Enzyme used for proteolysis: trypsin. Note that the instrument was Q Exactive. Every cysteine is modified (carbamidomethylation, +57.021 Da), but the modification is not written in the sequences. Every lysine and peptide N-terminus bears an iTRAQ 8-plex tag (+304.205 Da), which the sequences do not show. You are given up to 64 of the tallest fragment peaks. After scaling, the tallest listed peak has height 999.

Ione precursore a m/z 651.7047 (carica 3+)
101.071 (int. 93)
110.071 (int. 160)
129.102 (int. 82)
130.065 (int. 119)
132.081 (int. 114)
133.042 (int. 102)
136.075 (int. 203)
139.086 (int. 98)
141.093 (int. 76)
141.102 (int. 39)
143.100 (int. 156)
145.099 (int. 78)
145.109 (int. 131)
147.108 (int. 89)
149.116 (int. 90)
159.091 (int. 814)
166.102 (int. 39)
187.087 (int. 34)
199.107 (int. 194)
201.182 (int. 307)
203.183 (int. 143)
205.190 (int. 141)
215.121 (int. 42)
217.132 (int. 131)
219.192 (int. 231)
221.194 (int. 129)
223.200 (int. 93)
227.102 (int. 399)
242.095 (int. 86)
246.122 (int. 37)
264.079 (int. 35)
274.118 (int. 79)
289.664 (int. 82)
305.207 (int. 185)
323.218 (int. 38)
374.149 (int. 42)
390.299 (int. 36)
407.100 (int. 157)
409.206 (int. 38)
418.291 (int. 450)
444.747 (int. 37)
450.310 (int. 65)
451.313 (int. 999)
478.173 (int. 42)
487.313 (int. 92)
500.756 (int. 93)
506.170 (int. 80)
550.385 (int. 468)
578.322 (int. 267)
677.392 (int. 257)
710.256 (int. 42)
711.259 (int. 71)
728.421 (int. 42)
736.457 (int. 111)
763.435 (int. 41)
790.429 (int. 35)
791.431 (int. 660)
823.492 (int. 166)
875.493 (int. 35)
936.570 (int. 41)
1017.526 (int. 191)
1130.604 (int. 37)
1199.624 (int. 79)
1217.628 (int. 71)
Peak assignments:
- 451.31: y1
- 159.09: immonium W
- 791.43: b4
- 550.39: y2
- 418.29: b1
- 227.10: internal PE
- 578.32: b2
- 677.39: b3
- 199.11: internal PE-CO
- 1017.53: b6
- 305.21: intact tag
- 823.49: y4
- 736.46: y3
- 133.04: immonium C(cam)
- 274.12: internal SW
- 1199.62: b8-H2O
- 1217.63: b8
- 763.44: a4
- 936.57: y5
- 1130.60: b7
- 246.12: internal SW-CO
- 390.30: a1
Putative peptide: ICVNPELSWVK (99%)
Modified residues: only the fixed ones
Calculated monoisotopic mass: 1952.1015 Da
Precursor mass error: -4.7 ppm
Share of listed intensity explained: 59%
Bonds covered: 9 of 10
Protein's organism: Ctenopharyngodon idella
Residues the ladder does not order: P5-E6